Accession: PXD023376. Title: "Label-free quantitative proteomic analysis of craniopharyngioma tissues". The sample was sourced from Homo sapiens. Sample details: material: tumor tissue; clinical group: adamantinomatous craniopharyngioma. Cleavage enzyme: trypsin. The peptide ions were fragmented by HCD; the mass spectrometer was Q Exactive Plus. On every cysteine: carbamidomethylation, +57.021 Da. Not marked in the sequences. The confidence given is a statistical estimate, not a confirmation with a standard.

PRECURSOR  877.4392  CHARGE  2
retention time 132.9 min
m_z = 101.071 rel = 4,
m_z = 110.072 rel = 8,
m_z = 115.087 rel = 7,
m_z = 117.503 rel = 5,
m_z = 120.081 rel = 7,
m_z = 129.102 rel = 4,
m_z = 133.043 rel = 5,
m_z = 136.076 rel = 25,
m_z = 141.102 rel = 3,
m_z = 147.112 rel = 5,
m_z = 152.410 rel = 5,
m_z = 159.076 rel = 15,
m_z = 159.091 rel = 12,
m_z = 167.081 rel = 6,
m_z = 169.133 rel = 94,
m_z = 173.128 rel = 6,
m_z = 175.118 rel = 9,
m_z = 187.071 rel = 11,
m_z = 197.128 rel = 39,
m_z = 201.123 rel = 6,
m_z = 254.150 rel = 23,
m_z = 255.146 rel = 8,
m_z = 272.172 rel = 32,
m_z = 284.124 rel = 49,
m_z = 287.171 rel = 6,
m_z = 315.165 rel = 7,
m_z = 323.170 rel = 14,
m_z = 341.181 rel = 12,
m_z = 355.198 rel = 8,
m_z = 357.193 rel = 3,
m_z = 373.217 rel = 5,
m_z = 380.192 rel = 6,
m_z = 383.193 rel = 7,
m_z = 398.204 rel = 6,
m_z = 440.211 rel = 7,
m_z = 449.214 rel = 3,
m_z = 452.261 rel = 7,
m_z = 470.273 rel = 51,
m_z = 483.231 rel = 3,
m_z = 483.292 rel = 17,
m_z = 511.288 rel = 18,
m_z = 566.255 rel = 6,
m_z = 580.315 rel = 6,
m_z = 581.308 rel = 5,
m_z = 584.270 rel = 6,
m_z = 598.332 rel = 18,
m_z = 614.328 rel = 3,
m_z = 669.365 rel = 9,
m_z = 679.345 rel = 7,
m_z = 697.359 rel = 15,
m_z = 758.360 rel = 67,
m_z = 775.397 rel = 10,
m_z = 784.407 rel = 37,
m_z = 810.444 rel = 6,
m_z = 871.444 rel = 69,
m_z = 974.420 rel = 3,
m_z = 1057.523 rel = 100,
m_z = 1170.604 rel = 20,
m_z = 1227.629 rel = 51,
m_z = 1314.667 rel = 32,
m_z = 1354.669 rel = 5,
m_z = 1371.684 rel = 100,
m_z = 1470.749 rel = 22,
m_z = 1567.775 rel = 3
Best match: DAPVGSGLWLCQPTPR
Confidence: 99%
Modified residues: only the fixed ones
Intensity explained: 86%
Precursor neutral mass: 1752.864 Da
Peak assignments: 175.118 is y1 | 272.172 is y2 | 373.217 is y3 | 470.273 is y4 | 598.332 is y5 | 758.360 is y6 | 871.444 is y7 | 1057.523 is y8 | 1170.604 is y9 | 1227.629 is y10 | 1314.667 is y11 | 1371.684 is y12 | 1470.749 is y13 | 784.407 is y14++ | 187.071 is b2 | 284.124 is b3 | 383.193 is b4 | 440.211 is b5 | 584.270 is b7 | 697.359 is b8 | 255.146 is y2-NH3 | 452.261 is y4-H2O | 580.315 is y5-H2O | 581.308 is y5-NH3 | 1354.669 is y12-NH3 | 775.397 is y14-H2O++ | 566.255 is b7-H2O | 679.345 is b8-H2O | 159.076 is a2 | 355.198 is a4 | 169.133 is int. PV-CO | 197.128 is int. PV | 254.150 is int. PVG | 315.165 is int. GSGL | 341.181 is int. PVGS | 357.193 is int. GLW | 398.204 is int. PVGSG | 511.288 is int. PVGSGL | 101.071 is immonium Q | 133.043 is immonium C(cam) | 159.091 is immonium W